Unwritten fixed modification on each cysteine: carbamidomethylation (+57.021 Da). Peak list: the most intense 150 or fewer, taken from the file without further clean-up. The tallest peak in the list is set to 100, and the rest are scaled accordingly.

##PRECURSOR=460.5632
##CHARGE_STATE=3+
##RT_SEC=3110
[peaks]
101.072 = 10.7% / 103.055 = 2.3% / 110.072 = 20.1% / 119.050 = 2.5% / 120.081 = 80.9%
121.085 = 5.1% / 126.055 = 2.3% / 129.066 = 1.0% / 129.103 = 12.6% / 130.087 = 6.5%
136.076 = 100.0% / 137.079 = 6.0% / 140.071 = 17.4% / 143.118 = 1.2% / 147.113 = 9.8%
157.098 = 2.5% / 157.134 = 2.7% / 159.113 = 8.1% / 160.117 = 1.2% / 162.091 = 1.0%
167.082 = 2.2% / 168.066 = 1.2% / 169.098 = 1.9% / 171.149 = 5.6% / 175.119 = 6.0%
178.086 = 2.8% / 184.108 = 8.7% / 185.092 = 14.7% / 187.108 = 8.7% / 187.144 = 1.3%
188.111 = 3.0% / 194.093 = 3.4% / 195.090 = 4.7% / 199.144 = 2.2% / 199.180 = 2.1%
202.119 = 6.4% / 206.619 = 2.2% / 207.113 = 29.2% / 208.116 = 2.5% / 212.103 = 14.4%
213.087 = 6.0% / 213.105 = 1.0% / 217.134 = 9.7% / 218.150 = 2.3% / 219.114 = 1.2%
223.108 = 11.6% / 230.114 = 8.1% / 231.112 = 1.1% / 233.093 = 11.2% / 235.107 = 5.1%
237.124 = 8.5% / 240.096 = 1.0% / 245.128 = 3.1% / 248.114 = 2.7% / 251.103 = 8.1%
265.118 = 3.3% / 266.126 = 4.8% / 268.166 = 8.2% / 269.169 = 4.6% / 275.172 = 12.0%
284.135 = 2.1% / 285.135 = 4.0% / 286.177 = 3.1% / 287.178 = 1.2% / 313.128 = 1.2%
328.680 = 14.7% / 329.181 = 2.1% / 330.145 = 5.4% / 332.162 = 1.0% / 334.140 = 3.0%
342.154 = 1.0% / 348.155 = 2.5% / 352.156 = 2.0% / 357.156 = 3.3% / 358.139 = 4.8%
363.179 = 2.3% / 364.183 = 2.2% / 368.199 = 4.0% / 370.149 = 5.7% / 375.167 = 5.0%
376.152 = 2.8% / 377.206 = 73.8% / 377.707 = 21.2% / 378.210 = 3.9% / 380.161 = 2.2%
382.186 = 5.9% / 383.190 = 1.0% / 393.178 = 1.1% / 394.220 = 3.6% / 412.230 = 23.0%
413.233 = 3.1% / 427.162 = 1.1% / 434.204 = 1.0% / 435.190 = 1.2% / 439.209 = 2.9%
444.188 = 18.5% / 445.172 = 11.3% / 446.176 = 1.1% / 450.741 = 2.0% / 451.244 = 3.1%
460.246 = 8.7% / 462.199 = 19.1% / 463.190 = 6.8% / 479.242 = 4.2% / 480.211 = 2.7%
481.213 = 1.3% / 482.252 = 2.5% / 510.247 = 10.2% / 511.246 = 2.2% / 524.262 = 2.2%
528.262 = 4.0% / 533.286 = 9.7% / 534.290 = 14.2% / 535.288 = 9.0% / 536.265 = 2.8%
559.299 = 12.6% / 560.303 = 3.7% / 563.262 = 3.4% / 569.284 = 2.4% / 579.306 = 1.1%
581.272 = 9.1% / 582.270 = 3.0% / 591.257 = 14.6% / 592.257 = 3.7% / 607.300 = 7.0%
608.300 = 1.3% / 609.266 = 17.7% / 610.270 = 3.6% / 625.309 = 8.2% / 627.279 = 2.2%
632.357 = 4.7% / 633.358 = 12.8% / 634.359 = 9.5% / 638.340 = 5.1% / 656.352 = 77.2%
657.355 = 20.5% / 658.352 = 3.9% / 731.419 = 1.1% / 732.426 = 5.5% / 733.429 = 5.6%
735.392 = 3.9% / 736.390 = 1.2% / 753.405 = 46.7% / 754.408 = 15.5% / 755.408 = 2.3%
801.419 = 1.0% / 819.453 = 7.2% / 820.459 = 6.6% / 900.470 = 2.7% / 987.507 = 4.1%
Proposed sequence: QTYSFPPFHGAK - 99%
Modifications: none | Share of listed intensity explained: 69% | Cleavages seen: 10 of 11 | Source protein: Aromatic-amino-acid aminotransferase (tyrB, P95468) | Residues: 278-289 | Taxon: Paracoccus denitrificans | Order not shown by the fragments: Q1-T2
Fragment annotation: 101.07: a1 | 110.07: Imm-H | 120.08: Imm-F | 121.09: Imm-F M+1 | 129.07: internal GA | 129.10: y1-H2O | 130.09: y1-NH3 | 136.08: Imm-Y | 137.08: Imm-Y M+1 | 147.11: y1 | 195.09: internal HG | 202.12: a2 | 206.62: y4(2+) | 207.11: internal SF-CO | 208.12: internal SF-CO M+1 | 212.10: b2-H2O | 213.09: b2-NH3 | 213.11: b2-H2O M+1 | 217.13: internal FP-CO | 218.15: y2 | 223.11: internal YS-CO | 230.11: b2 | 233.09: internal YS-H2O | 235.11: internal SF | 237.12: internal TY-CO | 245.13: internal FP | 251.10: internal YS | 265.12: internal TY | 266.13: internal HGA | 275.17: y3 | 285.14: internal FH | 328.68: y6(2+) | 329.18: y6(2+) M+1 | 332.16: internal SFP | 342.15: internal FHG | 375.17: b3-H2O | 376.15: b3-NH3 | 377.21: y7(2+) | 377.71: y7(2+) M+1 | 378.21: y7(2+) M+2 | 382.19: internal PFH | 383.19: internal PFH M+1 | 393.18: b3 | 394.22: y4-H2O | 412.23: y4 | 413.23: y4 M+1 | 439.21: internal PFHG | 450.74: y8(2+) | 462.20: b4-H2O | 479.24: internal PPFH | 480.21: b4 | 481.21: b4 M+1 | 510.25: internal PFHGA | 511.25: internal PFHGA M+1 | 536.27: internal PPFHG | 559.30: y5 | 560.30: y5 M+1 | 607.30: internal PPFHGA | 608.30: internal PPFHGA M+1 | 609.27: b5-H2O | 610.27: b5-H2O M+1 | 627.28: b5 | 656.35: y6 | 657.36: y6 M+1 | 753.41: y7 | 754.41: y7 M+1 | 755.41: y7 M+2 | 900.47: y8 | 987.51: y9
Probable second peptide in the scan: VSVVGIGMR, 2+, precursor 459.27. Ions: 175.12: y1 | 187.11: b2 | 286.18: b3 | 363.18: y3 | 533.29: y5 | 632.36: y6 | 731.42: y7

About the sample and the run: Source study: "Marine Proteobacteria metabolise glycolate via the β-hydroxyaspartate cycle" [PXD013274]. organism=Paracoccus denitrificans PD1222. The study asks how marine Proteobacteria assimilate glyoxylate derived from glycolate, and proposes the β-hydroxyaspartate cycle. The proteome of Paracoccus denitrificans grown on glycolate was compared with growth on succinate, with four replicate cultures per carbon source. Conditions of this sample: strain: PD1222; material: cells; time: mid-exponential phase; extract: SDS lysate, tryptic peptides (SP3). Protein cleavage by trypsin. Note that the instrument was Q Exactive.